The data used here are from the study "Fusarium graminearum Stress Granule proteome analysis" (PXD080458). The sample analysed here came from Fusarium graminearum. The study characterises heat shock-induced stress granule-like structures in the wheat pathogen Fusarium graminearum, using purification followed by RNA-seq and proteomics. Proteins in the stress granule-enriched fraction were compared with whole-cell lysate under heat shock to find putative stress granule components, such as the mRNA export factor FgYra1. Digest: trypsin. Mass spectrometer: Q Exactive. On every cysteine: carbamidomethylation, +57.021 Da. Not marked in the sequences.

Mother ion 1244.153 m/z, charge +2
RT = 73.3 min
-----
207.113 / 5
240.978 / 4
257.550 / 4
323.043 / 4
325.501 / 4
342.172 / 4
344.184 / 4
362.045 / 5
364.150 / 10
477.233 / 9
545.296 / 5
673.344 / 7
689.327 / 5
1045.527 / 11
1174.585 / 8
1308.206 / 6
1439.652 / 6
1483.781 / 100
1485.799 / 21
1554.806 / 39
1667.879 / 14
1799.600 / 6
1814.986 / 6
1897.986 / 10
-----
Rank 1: AYEILTELAPVIEGLQSEQEVR, probable, 90%
PTMs: none
Theoretical neutral mass: 2486.2904 Da
Intensity explained: 71%
Bond coverage: 8 of 21
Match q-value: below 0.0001
Source protein: BAR domain-containing protein (FUG_LOCUS511941, A0A679NUG2)
Residues: 297-318
Species: Gibberella zeae
Residues the ladder does not order: A1-E3, T6-E7, P10-I12, G14-R22
Assignments:
-----
207.113 / 5 = a2
240.978 / 4 = ?
257.550 / 4 = ?
323.043 / 4 = ?
325.501 / 4 = ?
342.172 / 4 = ?
344.184 / 4 = internal LTE
362.045 / 5 = ?
364.150 / 10 = b3
477.233 / 9 = b4
545.296 / 5 = ?
673.344 / 7 = ?
689.327 / 5 = ?
1045.527 / 11 = y9
1174.585 / 8 = y10
1308.206 / 6 = ?
1439.652 / 6 = ?
1483.781 / 100 = y13
1485.799 / 21 = ?
1554.806 / 39 = y14
1667.879 / 14 = y15
1799.600 / 6 = ?
1814.986 / 6 = ?
1897.986 / 10 = y17
-----